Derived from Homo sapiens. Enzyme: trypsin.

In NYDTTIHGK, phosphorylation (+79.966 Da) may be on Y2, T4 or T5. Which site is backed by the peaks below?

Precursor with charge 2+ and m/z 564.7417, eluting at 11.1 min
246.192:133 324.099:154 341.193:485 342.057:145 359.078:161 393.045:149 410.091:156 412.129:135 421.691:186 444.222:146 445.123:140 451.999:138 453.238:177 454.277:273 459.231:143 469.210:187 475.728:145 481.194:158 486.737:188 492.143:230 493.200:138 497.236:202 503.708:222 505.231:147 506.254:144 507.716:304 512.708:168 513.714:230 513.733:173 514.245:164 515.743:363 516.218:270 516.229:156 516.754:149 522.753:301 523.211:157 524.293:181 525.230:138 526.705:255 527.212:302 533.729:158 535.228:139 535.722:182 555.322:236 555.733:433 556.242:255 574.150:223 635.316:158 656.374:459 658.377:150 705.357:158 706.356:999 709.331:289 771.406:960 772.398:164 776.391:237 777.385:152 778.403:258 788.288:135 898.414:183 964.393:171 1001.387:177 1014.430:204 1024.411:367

Result: site Y2, NY[+79.9663]DTTIHGK. Ion(s) y(6) at 656.374 and y(7) at 771.406: match for Y2, no match for T4. Ion evidence (y(5) at 555.322, y(6) at 656.374 and y(7) at 771.406) fits Y2, not T5.

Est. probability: 99%
Peak assignments: 341.193 (y(3)); 454.277 (y(4)); 507.716 (y(8)^2); 515.743 (precursor-98^2); 555.322 (y(5)); 555.733 (precursor-18^2); 574.150 (b(4)); 656.374 (y(6)); 771.406 (y(7)); 788.288 (b(6)); 1014.430 (y(8))